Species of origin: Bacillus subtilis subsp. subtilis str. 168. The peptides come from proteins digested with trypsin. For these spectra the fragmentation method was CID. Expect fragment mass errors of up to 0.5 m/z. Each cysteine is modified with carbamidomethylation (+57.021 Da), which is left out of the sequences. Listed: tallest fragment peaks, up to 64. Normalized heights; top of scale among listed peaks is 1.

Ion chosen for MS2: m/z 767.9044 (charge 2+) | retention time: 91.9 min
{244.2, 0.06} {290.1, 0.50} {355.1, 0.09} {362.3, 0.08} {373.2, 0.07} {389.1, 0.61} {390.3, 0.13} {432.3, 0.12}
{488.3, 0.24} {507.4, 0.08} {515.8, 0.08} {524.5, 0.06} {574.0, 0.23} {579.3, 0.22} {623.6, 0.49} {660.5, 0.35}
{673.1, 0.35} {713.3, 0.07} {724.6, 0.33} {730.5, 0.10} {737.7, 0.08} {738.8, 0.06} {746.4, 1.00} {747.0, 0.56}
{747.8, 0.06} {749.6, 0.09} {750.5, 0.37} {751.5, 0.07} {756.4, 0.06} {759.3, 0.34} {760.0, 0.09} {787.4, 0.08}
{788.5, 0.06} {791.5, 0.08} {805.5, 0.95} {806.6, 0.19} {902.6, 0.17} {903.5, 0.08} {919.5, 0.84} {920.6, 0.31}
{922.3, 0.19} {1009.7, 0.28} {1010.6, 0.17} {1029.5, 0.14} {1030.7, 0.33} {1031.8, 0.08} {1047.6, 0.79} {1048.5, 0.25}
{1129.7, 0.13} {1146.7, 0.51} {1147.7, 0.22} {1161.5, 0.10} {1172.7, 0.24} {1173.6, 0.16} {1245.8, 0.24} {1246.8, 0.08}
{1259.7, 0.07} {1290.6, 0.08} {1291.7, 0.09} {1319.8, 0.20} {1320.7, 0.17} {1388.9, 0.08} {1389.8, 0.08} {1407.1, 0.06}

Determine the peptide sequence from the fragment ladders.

Precursor at m/z 767.9044 and 2+, hence neutral mass 1533.794 Da.

y series, read from the C-terminus, starting from water plus a proton (19.018):
y(n) 432.3: +413.3 = a gap, left open
y(n) 579.3: +147.0 = F
y(n) 805.5: +226.2 = a gap that could be E + P, or L/I + L/I
y(n) 919.5: +114.0 = N
y(n) 1047.6: +128.1 = K/Q
y(n) 1146.7: +99.1 = V
y(n) 1245.8: +99.1 = V
Interval from the last y ion to the full peptide (MH+): 289.0 = a gap that could be C(+57.02) + E

Stepping through the b ions from the N-terminus, beginning from a proton (1.007):
b2 290.1: +289.1 = a gap that could be C(+57.02) + E
b3 389.1: +99.0 = V
b4 488.3: +99.2 = V
b6 730.5: +242.2 = a gap that could be E + L/I, or K/Q + N
b(n) 1259.7: +529.2 = a gap, left open
b(n) 1388.9: +129.2 = E
(MH+ - H2O) less the final b ion: 127.9 = K/Q

b 1259.7 plus y 432.3 differs from the neutral mass plus two protons by 156.2 = R

These singly charged ions give only part of the sequence: <289.1>VV(K/Q)N<226.2>FRE(K/Q).

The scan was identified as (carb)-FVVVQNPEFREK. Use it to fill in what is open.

The gap of 289.1 is (carb)-FV, calculated 289.143.
The gap of 226.2 is PE, calculated 226.095.
Total: 1533.794 Da calculated, 1533.794 Da from the precursor.

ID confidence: probable, 85%
Assignments: [(805.5, "y6"), (919.5, "y7"), (1047.6, "y8"), (389.1, "b3"), (1146.7, "y9"), (290.1, "b2"), (623.6, "y10(2+)"), (673.1, "y11(2+)"), (759.3, "precursor-18(2+)"), (920.6, "y7+i"), (1048.5, "y8+i"), (488.3, "b4"), (1245.8, "y10"), (574.0, "y9(2+)"), (579.3, "y4"), (1147.7, "y9+i"), (806.6, "y6+i"), (1029.5, "y8-18"), (390.3, "b3+i"), (432.3, "y3"), (730.5, "b6"), (1246.8, "y10+i"), (1388.9, "b11"), (1389.8, "b11+i"), (787.4, "y6-18"), (713.3, "b6-17"), (1259.7, "b10"), (524.5, "y8(2+)")]